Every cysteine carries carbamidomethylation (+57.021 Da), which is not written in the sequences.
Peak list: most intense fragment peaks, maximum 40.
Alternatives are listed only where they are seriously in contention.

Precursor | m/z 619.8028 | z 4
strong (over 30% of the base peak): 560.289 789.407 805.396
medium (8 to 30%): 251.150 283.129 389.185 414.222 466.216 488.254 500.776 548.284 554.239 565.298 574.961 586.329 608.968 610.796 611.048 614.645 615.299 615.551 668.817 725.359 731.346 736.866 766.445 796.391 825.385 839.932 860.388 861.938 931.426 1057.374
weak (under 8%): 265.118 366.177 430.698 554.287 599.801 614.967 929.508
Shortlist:
- RLGEAAGATPTPLDADSRDRM[Oxidation]M[Oxidation]L (prob. 0.45)
Ions assigned: {"y(14)++": 825.385, "b(9)++": 414.222, "y(4)-NH3++": 283.129, "y(6)-CH4SO": 789.407, "y(17)-NH3++": 931.426, "p-H2O++++": 615.299, "p-NH3++++": 615.551}

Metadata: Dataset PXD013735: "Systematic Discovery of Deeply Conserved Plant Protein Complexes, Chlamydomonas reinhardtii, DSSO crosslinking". Source species: Chlamydomonas reinhardtii. Sample conditions: run type: fraction series; strain: UTEX 90; material: whole-cell native extract; treatment: DSSO crosslinking (0.5 mM, 1 hour); extract: size exclusion chromatography fraction of native extract; fraction: SEC fraction 14. Digestion: chymotrypsin. Peptides were fragmented with CID and the spectra were recorded on Orbitrap Fusion Lumos.